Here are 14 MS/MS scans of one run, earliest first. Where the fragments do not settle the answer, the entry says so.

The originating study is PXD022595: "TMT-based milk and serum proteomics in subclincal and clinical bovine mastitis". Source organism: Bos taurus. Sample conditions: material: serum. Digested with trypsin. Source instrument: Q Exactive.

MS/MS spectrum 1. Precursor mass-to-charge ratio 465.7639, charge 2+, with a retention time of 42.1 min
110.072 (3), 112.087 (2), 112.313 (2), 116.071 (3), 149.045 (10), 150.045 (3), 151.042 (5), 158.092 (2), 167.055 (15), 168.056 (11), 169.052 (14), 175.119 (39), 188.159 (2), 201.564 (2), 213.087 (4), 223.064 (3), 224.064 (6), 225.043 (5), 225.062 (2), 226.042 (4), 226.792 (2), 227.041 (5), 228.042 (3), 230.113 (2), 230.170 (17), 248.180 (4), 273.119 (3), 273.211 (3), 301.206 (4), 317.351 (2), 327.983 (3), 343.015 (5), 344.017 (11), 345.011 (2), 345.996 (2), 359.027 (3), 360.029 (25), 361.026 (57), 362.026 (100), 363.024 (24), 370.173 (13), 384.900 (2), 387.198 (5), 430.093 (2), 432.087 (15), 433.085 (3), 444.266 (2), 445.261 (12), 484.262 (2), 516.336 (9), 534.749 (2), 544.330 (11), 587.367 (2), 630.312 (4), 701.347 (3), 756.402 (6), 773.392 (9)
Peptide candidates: {"(+229.16)-ASGVPDR": "weak, 60%"}
Observed mass: 929.513 Da
What each peak is:
immonium R-NH3	112.087
y1-NH3	158.092
y1	175.119
tag ion	230.170
y2-NH3	273.119
a1	273.211
b1	301.206
y3-NH3	370.173
y3	387.198
b3	445.261
a4	516.336
b4	544.330
y6	630.312
b6	756.402

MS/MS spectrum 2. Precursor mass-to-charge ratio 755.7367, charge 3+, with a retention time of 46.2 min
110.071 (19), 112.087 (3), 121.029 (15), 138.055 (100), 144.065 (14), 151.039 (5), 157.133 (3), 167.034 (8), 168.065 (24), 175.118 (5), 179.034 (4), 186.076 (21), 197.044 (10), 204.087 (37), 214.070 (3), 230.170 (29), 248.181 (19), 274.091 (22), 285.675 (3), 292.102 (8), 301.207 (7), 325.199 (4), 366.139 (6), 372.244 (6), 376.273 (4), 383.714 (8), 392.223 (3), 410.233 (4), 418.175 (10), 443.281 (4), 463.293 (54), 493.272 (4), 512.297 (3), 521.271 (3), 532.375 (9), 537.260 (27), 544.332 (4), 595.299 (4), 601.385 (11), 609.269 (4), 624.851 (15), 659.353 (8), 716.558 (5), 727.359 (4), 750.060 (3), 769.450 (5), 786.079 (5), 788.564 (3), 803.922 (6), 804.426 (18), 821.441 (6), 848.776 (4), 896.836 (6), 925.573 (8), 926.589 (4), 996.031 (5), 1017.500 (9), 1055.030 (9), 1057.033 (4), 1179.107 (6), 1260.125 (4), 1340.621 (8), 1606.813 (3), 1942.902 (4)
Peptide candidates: {"(+229.16)-AAATDTAADAHDPARPGAK(+229.16)": "very strong, 99%"}
Observed mass: 2264.188 Da
Termini: one end was not made by the enzyme
Order taken from the database: T6-D9, A10-D12, P13-R15, P16-A18
What each peak is:
immonium H	110.071
immonium R-NH3	112.087
tag ion	230.170
b1	301.207
internal PAR	325.199
b2	372.244
y1	376.273
b3	443.281
y7++	463.293
y8-NH3++	512.297
b4	544.332
y4	601.385
y10++	624.851
b5	659.353
prec-NH3+++	750.060
y14++	803.922
y7	925.573
b9	1017.500
b12	1340.621

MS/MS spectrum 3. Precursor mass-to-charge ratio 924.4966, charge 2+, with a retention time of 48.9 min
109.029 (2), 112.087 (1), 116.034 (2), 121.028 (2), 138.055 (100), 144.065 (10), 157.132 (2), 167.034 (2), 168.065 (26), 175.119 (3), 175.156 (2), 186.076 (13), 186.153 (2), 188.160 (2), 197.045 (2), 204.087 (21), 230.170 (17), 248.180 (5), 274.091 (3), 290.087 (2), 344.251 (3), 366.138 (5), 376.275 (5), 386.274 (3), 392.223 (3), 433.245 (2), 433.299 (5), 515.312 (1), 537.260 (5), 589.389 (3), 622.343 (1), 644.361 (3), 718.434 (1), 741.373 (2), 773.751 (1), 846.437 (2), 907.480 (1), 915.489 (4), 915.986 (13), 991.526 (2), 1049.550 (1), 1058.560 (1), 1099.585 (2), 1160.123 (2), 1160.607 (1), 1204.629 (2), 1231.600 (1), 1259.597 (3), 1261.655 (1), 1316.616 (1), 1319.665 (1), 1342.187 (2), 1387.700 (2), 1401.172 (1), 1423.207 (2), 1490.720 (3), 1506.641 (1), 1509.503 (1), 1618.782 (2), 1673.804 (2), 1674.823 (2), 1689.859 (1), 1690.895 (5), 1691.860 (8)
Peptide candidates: {"(+229.16)-REEGGVGSEEGVGK(+229.16)": "strong, 90%"}
Observed mass: 1846.979 Da
Termini: one end was not made by the enzyme
Order taken from the database: G4-V6, G7-E9
What each peak is:
immonium R-NH3	112.087
tag ion	230.170
y1	376.275
b1	386.274
y2	433.299
b2	515.312
y4	589.389
b3	644.361
y5	718.434
b5-NH3	741.373
prec-H2O++	915.489
prec-NH3++	915.986
y8	991.526
y11	1204.629
b10	1259.597
b11	1316.616

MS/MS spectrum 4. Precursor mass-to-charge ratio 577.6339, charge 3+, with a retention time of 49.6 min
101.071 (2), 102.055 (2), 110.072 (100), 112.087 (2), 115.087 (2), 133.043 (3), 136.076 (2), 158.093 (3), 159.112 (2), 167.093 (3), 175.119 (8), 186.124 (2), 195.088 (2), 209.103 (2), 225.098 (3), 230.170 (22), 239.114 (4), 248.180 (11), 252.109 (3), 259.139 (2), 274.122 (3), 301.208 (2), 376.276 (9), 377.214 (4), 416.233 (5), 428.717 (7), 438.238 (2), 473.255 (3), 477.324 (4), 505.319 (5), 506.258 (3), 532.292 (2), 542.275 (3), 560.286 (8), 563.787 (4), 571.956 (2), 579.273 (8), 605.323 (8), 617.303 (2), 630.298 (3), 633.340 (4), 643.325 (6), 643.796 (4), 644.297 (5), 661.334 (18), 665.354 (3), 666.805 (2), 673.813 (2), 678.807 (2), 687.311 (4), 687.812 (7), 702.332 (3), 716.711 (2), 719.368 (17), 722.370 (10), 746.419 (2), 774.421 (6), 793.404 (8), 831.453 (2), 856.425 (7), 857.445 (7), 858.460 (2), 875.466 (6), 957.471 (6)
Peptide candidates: {"(+229.16)-ADGSTITHNVETTR": "moderate, 75%"}
Observed mass: 1729.880 Da
What each peak is:
immonium E	102.055
immonium H	110.072
immonium R-NH3	112.087
y1-NH3	158.093
y1	175.119
tag ion	230.170
internal TH	239.114
internal HN	252.109
y2-NH3	259.139
b1	301.208
y3	377.214
b2	416.233
y7++	428.717
b3	473.255
y4	506.258
a4	532.292
b4-H2O	542.275
b4	560.286
b9++	563.787
prec-NH3+++	571.956
y5	605.323
a5	633.340
b5-H2O	643.325
b5	661.334
y6	719.368
a6	746.419
b6	774.421
y7	856.425
b7	875.466
y8	957.471

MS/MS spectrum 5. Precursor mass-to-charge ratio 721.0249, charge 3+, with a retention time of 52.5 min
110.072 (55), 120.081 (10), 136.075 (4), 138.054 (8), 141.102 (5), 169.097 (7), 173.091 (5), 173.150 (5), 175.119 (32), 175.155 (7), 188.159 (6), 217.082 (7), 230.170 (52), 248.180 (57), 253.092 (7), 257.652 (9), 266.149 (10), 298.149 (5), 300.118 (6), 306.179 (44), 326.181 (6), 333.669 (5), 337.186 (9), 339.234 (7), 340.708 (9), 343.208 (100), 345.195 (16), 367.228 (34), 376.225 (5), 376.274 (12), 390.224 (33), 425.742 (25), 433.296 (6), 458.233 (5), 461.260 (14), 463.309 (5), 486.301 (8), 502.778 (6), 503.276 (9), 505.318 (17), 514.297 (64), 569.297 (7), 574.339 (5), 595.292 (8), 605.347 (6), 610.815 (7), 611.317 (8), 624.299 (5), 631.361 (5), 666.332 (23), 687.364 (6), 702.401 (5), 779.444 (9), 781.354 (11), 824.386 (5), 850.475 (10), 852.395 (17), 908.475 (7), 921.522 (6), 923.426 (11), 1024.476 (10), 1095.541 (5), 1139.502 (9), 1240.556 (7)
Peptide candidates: {"(+229.16)-HFPPAAATDTAADAHDPAR": "very strong, 99%"}
Observed mass: 2160.053 Da
Order taken from the database: P4-A5, P17-A18
What each peak is:
immonium H	110.072
immonium F	120.081
internal PA-CO	141.102
internal PA	169.097
internal AT	173.091
y1	175.119
internal TD	217.082
tag ion	230.170
internal HD	253.092
b2++	257.652
internal PPA	266.149
y5++	298.149
b3++	306.179
y3-NH3	326.181
y6++	333.669
internal PPAA	337.186
a1	339.234
y3	343.208
b1	367.228
b5++	390.224
b6++	425.742
y4	458.233
b7++	461.260
a2	486.301
b8-H2O++	502.778
b2	514.297
b9++	569.297
y5	595.292
b10-H2O++	610.815
b10-H2O++ isotope	611.317
y6	666.332
b5	779.444
y7	781.354
y17++	824.386
b6	850.475
y8	852.395
b7	921.522
y9	923.426
y10	1024.476
y11	1139.502
y12	1240.556

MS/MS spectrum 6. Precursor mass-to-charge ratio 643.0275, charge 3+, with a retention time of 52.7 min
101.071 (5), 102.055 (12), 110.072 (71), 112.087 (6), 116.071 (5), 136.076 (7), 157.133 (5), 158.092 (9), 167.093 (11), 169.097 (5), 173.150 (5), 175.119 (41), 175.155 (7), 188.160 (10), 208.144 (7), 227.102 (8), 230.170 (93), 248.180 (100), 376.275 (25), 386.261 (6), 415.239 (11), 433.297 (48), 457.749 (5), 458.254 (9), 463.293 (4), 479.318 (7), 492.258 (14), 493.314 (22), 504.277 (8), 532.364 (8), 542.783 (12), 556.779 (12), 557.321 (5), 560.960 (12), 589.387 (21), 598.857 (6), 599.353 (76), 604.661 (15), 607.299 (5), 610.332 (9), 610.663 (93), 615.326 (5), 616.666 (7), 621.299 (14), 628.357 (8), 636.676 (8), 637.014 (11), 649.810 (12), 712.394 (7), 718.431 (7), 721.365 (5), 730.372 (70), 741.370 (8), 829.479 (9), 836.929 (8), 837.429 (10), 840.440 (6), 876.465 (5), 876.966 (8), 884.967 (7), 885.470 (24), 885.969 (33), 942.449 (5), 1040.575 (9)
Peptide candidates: {"(+229.16)-GGNVAK(+229.16)PDPEVTER": "very strong, 99%"}
Observed mass: 1926.061 Da
Termini: one end was not made by the enzyme
Order taken from the database: G1-N3, P7-D8, P9-E10, V11-E13
What each peak is:
immonium E	102.055
immonium R-NH3	112.087
y1-NH3	158.092
y1	175.119
tag ion	230.170
b3	458.254
b6++	493.314
y4	504.277
b4	557.321
b8++	599.353
b5	628.357
prec-H2O+++	637.014
b10++	712.394
y6	730.372
b13++	876.966
y8	942.449

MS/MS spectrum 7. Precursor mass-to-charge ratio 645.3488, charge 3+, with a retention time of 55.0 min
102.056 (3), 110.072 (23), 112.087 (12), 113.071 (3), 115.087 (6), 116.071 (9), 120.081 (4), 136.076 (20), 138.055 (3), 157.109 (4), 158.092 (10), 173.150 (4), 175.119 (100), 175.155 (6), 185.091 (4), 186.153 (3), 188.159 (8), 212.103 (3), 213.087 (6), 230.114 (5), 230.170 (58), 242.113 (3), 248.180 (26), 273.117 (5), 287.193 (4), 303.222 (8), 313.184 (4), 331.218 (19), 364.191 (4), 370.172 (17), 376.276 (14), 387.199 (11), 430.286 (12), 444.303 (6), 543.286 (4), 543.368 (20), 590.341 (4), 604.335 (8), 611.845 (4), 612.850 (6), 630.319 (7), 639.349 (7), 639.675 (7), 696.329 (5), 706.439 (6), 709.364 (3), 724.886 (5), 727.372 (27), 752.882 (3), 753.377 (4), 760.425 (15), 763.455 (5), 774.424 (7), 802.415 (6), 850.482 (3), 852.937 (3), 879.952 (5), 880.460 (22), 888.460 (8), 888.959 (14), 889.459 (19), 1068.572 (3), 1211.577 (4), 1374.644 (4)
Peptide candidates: {"(+229.16)-TIVYGSSNRPSGVPDR": "moderate, 75%"}
Observed mass: 1933.025 Da
What each peak is:
immonium R-NH3	112.087
immonium Y	136.076
y1-H2O	157.109
y1-NH3	158.092
y1	175.119
internal PS	185.091
internal PD	213.087
tag ion	230.170
internal PSG	242.113
y2-NH3	273.117
a1	303.222
b1	331.218
y7++	364.191
y3-NH3	370.172
y3	387.199
b2	444.303
y5	543.286
b3	543.368
b9++	604.335
y6	630.319
prec-H2O+++	639.349
prec-NH3+++	639.675
y13++	696.329
b4	706.439
y7-H2O	709.364
b12++	724.886
y7	727.372
b5	763.455
b13++	774.424
y15++	802.415
b6	850.482
b15++	880.460
y12-NH3	1211.577
y13-NH3	1374.644

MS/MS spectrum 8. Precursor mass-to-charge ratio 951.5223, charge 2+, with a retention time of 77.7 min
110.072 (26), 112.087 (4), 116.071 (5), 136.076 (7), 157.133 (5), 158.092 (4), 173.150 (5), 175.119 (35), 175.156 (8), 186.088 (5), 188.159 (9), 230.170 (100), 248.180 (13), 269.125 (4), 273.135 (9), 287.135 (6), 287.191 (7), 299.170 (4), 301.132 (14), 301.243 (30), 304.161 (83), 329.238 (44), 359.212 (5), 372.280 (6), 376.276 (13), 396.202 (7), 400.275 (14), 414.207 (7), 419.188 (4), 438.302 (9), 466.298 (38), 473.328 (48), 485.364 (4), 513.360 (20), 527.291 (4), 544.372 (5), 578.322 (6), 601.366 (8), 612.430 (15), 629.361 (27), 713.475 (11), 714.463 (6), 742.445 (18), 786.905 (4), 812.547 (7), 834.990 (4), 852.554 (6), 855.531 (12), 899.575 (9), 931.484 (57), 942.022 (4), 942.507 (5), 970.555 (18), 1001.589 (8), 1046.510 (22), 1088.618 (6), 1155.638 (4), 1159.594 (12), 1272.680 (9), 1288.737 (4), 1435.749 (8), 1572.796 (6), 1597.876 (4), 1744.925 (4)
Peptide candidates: {"(+229.16)-VHYILN(+0.98)GQILTDER picked at isotope +1": "strong, 90%"}
Observed mass: 1901.030 Da (M+1 peak)
Order taken from the database: G7-Q8, I9-T11
What each peak is:
immonium H	110.072
immonium R-NH3	112.087
immonium Y	136.076
y1-NH3	158.092
y1	175.119
internal GQ	186.088
tag ion	230.170
internal HY-CO	273.135
y2-NH3	287.135
internal GQI	299.170
internal HY	301.132
a1	301.243
y2	304.161
b1	329.238
y3	419.188
a2	438.302
b2	466.298
b8++	578.322
a3	601.366
b3	629.361
b4	742.445
y13++	786.905
b5	855.531
y8	931.484
prec-H2O++	942.022
prec-NH3++	942.507
b6	970.555
y9	1046.510
b8	1155.638
y10	1159.594
y11	1272.680
y12	1435.749
y13	1572.796
b12	1597.876

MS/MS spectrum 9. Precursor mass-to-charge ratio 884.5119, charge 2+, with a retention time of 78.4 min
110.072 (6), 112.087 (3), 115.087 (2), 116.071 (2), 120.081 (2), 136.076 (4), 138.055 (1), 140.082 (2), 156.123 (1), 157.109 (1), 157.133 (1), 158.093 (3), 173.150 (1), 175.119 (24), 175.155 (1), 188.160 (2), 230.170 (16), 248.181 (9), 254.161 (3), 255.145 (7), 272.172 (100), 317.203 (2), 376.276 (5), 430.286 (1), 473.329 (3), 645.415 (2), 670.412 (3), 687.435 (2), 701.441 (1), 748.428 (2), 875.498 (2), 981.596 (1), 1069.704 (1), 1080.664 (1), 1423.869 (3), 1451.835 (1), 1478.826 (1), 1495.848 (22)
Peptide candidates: {"(+229.16)-SLTRPLTVPWDPR picked at isotope +1": "strong, 90%"}
Observed mass: 1767.009 Da (M+1 peak)
Order taken from the database: T3-R4, P5-D11
What each peak is:
immonium R-NH3	112.087
y1-H2O	157.109
y1-NH3	158.093
y1	175.119
tag ion	230.170
y2-H2O	254.161
y2-NH3	255.145
y2	272.172
b1	317.203
b2	430.286
b4-NH3	670.412
b4	687.435
b11++	748.428
prec-NH3++	875.498
b7-NH3	981.596
b8-NH3	1080.664
b11-NH3	1478.826
b11	1495.848

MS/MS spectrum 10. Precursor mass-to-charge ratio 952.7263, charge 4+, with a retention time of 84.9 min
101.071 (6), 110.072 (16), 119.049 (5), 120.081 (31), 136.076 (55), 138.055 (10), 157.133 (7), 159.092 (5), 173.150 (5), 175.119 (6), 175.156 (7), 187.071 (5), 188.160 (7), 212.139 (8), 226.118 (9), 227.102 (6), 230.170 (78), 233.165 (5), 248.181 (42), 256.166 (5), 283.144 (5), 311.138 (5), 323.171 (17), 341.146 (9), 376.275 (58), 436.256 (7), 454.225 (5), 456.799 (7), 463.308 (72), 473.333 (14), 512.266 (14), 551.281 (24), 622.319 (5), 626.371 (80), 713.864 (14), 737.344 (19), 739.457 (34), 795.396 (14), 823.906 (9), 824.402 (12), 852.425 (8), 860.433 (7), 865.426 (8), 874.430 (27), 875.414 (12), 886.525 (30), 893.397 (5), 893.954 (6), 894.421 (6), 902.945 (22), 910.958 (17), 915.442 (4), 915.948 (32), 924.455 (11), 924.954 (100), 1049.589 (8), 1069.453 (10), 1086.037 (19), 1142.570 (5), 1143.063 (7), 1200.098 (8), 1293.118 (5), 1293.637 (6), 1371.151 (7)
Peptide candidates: {"(+229.16)-N(-17.03)GQPESEDK(+229.16)YGTTPPQLDADSSYFLYSK(+229.16)": "weak, 60%", "(+229.16)-NGQ(-17.03)PESEDK(+229.16)YGTTPPQLDADSSYFLYSK(+229.16)": "very weak, 15%"}
Observed mass: 3806.876 Da
What each peak is, taking the likeliest candidate:
immonium Q	101.071
immonium F	120.081
immonium Y	136.076
internal DA	187.071
internal QP	226.118
internal PE	227.102
tag ion	230.170
internal YF-CO	283.144
internal YF	311.138
internal PPQ	323.171
y1	376.275
internal PPQL	436.256
y2	463.308
b3	512.266
internal PPQLD	551.281
internal PPQLDA	622.319
y3	626.371
b9++	713.864
y4	739.457
b10++	795.396
b11++	823.906
b11++ isotope	824.402
b12-H2O++	865.426
b12++	874.430
y5	886.525
b13-H2O++	915.948
b13++	924.954
y6	1049.589
b16++	1086.037
b17++	1142.570
b17++ isotope	1143.063
b18++	1200.098
b20++	1293.118
b22-H2O++	1371.151

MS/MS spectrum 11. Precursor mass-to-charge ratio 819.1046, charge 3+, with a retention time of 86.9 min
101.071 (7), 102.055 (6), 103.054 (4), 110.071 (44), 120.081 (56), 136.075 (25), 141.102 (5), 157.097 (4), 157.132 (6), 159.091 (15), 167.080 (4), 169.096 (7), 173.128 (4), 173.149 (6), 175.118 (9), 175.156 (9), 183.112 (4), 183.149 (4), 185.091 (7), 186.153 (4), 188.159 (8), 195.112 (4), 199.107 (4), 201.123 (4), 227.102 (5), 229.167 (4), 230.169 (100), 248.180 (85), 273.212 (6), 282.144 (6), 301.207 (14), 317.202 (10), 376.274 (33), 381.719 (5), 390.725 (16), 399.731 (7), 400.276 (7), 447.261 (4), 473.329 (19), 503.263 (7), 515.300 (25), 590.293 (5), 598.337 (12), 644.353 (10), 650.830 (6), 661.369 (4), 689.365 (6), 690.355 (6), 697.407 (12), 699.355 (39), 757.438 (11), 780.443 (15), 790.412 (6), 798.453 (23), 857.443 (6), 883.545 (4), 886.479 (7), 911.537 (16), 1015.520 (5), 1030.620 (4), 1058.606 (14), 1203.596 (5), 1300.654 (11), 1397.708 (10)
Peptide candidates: {"(+229.16)-SPPSVTLFPPSTEELN(-17.03)GNK(+229.16)": "very weak, 35%", "(+229.16)-SPPSVTLFPPSTEELNGN(-17.03)K(+229.16)": "very weak, 35%"}
Observed mass: 2454.292 Da
What each peak is, taking the likeliest candidate:
immonium E	102.055
immonium F	120.081
tag ion	230.169
internal PPS	282.144
b1	317.202
y1	376.274
b4	598.337
y4	644.353
y10++	650.830
y11-H2O++	690.355
b5	697.407
y11++	699.355
y5	757.438
b6-H2O	780.443
b6	798.453
a7	883.545
y6	886.479
b7	911.537
y7	1015.520
b8	1058.606
y9	1203.596
y10	1300.654
y11	1397.708

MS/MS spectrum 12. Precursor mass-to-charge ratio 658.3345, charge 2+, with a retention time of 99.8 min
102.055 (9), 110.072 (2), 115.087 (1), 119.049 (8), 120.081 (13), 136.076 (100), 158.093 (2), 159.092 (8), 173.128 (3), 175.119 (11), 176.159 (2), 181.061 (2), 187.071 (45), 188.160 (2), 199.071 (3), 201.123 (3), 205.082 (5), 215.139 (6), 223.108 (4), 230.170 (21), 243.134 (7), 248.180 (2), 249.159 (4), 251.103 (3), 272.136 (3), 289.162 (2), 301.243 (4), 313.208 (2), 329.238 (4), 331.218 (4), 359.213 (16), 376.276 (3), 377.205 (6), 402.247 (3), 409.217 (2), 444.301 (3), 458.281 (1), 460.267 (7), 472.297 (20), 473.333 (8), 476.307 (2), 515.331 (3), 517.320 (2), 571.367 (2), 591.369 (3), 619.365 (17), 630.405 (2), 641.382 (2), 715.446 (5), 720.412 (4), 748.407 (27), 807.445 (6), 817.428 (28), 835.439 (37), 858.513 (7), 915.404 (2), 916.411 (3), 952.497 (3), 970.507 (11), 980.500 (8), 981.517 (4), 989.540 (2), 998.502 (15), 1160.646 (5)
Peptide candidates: {"(+229.16)-ELFESYIEG": "very strong, 99%"}
Observed mass: 1314.654 Da
Termini: one end was not made by the enzyme
Order taken from the database: E8-G9
What each peak is:
immonium E	102.055
immonium F	120.081
immonium Y	136.076
y2-H2O	187.071
y2	205.082
internal IE-CO	215.139
internal SY-CO	223.108
tag ion	230.170
internal IE	243.134
internal SY	251.103
a1	331.218
b1	359.213
a2	444.301
b2	472.297
a3	591.369
b3	619.365
a4	720.412
b4	748.407
a5	807.445
b5-H2O	817.428
b5	835.439
a6	970.507
b6-H2O	980.500
b6	998.502

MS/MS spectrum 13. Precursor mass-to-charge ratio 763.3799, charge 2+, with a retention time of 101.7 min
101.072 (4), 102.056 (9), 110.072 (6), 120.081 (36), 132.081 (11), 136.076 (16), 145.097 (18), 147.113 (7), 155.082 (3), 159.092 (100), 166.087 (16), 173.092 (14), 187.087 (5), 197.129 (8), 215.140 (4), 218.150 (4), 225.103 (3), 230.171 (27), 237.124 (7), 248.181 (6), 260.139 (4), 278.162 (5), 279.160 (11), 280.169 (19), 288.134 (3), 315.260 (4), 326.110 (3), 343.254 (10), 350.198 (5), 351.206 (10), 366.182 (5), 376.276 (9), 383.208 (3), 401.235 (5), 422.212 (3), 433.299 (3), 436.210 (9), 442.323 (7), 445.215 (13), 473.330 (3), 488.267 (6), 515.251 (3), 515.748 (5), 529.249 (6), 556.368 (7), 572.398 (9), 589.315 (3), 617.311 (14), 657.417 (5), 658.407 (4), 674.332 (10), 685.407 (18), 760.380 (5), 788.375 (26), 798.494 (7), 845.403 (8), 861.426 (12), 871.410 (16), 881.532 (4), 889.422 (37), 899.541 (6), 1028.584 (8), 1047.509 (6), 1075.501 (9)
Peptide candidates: {"(+229.16)-GNSEGNTWLTAF": "very strong, 99%"}
Observed mass: 1524.745 Da
Termini: one end was not made by the enzyme
Order taken from the database: G1-N2, L9-T10
What each peak is:
immonium E	102.056
immonium F	120.081
internal TA-CO	145.097
internal TA-H2O	155.082
immonium W	159.092
y1	166.087
internal TA	173.092
internal LT-H2O	197.129
internal LT	215.140
tag ion	230.171
y2	237.124
internal TW-CO	260.139
internal TW	288.134
b2	401.235
b3	488.267
a4	589.315
b4	617.311
b5	674.332
a6	760.380
b6	788.375
a7	861.426
b7-H2O	871.410
b7	889.422
a8	1047.509
b8	1075.501

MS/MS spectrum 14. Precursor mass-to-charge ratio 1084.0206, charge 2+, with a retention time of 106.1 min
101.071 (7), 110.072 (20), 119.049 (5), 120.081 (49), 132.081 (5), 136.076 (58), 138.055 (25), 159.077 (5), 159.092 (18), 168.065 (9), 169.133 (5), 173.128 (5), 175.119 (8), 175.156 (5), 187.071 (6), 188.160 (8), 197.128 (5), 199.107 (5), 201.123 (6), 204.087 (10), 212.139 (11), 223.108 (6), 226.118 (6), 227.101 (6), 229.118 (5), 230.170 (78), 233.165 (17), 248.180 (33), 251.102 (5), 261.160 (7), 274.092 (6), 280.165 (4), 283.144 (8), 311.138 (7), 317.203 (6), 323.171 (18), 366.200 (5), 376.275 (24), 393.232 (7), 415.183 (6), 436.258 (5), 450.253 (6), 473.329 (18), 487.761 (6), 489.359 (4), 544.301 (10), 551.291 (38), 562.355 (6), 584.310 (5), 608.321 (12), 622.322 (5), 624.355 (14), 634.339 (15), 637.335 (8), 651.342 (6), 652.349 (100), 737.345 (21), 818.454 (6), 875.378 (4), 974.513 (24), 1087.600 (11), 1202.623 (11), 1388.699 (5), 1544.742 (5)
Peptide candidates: {"(+229.16)-YGTTPPQLDADSSYFLY": "strong, 85%"}
Observed mass: 2166.027 Da
Termini: one end was not made by the enzyme
Order taken from the database: P5-Q7, A10-D11, S12-Y17
What each peak is:
immonium Q	101.071
immonium F	120.081
immonium Y	136.076
tag ion	230.170
internal PPQ	323.171
b1	393.232
internal LDAD	415.183
internal PPQL	436.258
b2	450.253
internal PPQLDA	622.322
a4	624.355
b4-H2O	634.339
b4	652.349
b7	974.513
b8	1087.600
b9	1202.623
b11	1388.699
b13-H2O	1544.742